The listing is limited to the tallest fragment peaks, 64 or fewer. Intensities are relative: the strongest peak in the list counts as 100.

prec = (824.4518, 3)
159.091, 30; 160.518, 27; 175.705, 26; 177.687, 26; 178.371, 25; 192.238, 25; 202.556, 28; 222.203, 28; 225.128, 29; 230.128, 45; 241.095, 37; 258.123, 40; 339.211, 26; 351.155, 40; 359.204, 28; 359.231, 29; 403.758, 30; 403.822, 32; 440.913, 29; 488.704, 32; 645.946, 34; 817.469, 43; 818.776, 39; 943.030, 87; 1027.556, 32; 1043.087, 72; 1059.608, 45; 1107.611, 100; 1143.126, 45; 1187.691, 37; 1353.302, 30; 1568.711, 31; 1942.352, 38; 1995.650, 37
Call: WAETVGLDVELAKELTESILVR
Probability correct: 90%
Modified residues: none | Monoisotopic mass: 2470.3319 Da | Error: +0.7 ppm | Share of listed intensity explained: 45% | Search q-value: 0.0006 | Organism: Mycolicibacterium smegmatis
Ions assigned: 159.091 (W immonium), 230.128 (a2), 258.123 (b2), 817.469 (y7), 818.776 (p-NH3+++), 943.030 (y17++), 1043.087 (y19++), 1059.608 (y9), 1107.611 (y20++), 1143.126 (y21++), 1187.691 (y10)

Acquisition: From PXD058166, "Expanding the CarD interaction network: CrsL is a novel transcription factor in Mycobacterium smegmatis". This one is from Mycolicibacterium smegmatis. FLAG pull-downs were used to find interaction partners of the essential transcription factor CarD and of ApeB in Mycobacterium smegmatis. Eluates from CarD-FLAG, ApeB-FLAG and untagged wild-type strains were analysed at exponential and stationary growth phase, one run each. Conditions of this sample: material: cells; genotype: CarD-FLAG; treatment: anhydrotetracycline induction; dose: 1 ng/mL anhydrotetracycline; time: exponential phase (6 h); medium: Middlebrook 7H9 with 0.2% glycerol and 0.05% Tween 80; extract: anti-FLAG immunoprecipitation eluate. The proteins had been digested by trypsin. Acquisition details: instrument Orbitrap Fusion Lumos, fragmentation HCD.